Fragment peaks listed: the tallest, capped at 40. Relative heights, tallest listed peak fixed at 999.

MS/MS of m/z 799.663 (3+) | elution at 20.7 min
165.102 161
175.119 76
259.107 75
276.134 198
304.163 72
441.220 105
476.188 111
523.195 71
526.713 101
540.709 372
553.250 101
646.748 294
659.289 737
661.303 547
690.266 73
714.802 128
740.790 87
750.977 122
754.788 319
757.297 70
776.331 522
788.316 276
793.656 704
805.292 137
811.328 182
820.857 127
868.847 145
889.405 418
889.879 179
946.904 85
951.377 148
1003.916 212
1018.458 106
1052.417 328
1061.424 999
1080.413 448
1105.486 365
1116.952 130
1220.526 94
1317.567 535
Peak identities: 175.119 = y1 | 259.107 = b2-NH3 | 276.134 = b2 | 304.163 = y2 | 441.220 = y3 | 476.188 = b8++ | 540.709 = b9++ | 553.250 = y9++ | 646.748 = b11++ | 659.289 = y11++ | 661.303 = y5 | 690.266 = b12++ | 714.802 = y12-H2O++ | 754.788 = b13++ | 757.297 = b6 | 776.331 = y6 | 793.656 = p-H2O+++ | 811.328 = b14++ | 820.857 = y14++ | 868.847 = b15++ | 946.904 = y16++ | 951.377 = b8 | 1003.916 = y17++ | 1018.458 = y8 | 1052.417 = y18-H2O++ | 1061.424 = y18++ | 1080.413 = b9 | 1105.486 = y9 | 1116.952 = y19-NH3++ | 1220.526 = y10 | 1317.567 = y11
Peptide matches:
1) FQDNDHGHEPDSELDGYHER - almost certain
PTMs: none | Explained intensity: 84% | Neutral mass: 2395.967 Da | Order not shown by the fragments: F1-Q2, D5-H6, G7-H8, G16-Y17

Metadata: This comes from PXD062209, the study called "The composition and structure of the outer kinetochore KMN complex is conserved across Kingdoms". The biological material was derived from Arabidopsis thaliana. Affinity purification coupled to mass spectrometry in Arabidopsis cell suspension cultures was used to define the composition of the outer kinetochore KMN complex in plants. DSN1, CSM1 (N- and C-terminal GSrhino fusions) and KNL1 (N-terminal fusion) served as baits, each purified in triplicate. Interactors were filtered against a large control AP-MS dataset of non-related baits. The sample: material: cell suspension culture; extract: GSrhino affinity purification, on-bead digest. Proteolytic enzyme: trypsin. Spectra were acquired on Q Exactive.